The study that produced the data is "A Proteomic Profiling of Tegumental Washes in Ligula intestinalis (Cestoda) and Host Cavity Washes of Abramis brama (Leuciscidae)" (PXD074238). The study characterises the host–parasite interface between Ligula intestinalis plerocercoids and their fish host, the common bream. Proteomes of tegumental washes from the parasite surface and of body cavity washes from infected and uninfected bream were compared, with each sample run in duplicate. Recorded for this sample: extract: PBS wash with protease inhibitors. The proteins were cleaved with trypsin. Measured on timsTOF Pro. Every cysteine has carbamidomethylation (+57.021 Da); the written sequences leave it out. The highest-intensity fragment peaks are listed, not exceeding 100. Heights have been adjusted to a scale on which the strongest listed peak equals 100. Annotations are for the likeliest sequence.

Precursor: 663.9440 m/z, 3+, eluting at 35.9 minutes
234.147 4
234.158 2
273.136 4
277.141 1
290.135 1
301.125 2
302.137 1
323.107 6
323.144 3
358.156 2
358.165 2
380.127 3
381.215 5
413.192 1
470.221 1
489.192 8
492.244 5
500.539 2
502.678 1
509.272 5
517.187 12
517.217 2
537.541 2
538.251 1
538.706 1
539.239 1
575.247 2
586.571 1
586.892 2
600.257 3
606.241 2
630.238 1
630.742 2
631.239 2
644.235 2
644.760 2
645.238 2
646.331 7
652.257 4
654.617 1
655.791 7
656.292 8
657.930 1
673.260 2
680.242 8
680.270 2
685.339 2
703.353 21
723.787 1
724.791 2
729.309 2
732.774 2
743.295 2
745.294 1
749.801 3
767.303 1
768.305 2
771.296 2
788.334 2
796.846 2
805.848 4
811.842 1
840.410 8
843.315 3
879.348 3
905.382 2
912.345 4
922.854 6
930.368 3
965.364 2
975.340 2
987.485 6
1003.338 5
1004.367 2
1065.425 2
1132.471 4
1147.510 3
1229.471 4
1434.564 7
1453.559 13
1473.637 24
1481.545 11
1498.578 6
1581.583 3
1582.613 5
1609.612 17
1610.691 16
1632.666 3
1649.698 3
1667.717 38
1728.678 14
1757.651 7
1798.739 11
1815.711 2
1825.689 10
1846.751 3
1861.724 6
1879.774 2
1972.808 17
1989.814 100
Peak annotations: y2 = 234.15, b2 = 323.11, int(GHQ) = 323.14, b3 = 380.13, y3 = 381.22, int(HQF) = 413.19, a4 = 489.19, y4-NH3 = 492.24, y4 = 509.27, b4 = 517.19, y14^3+ = 600.26, b9^2+ = 644.24, y5 = 646.33, a5 = 652.26, y10^2+ = 655.79, y10^2+ isotope = 656.29, precursor-H2O^3+ = 657.93, b5 = 680.24, y6-H2O = 685.34, y6 = 703.35, y12-H2O^2+ = 796.85, y12^2+ = 805.85, y7 = 840.41, b6 = 843.32, y8 = 987.49, b7 = 1003.34, y9 = 1147.51, a11 = 1453.56, y11 = 1473.64, b11 = 1481.55, b12 = 1609.61, y12 = 1610.69, y13-H2O = 1649.70, y13 = 1667.72, y14 = 1798.74, b14-H2O = 1825.69, precursor = 1989.81
Likeliest peptide: [Formyl]-YMGHYYCFHGHQFSK (85%)
PTMs: formylation on the N-terminus
Theoretical neutral mass: 1988.8087 Da
Matched intensity: 69%
Bonds covered: 13 of 14
Residues the ladder does not order: S14-K15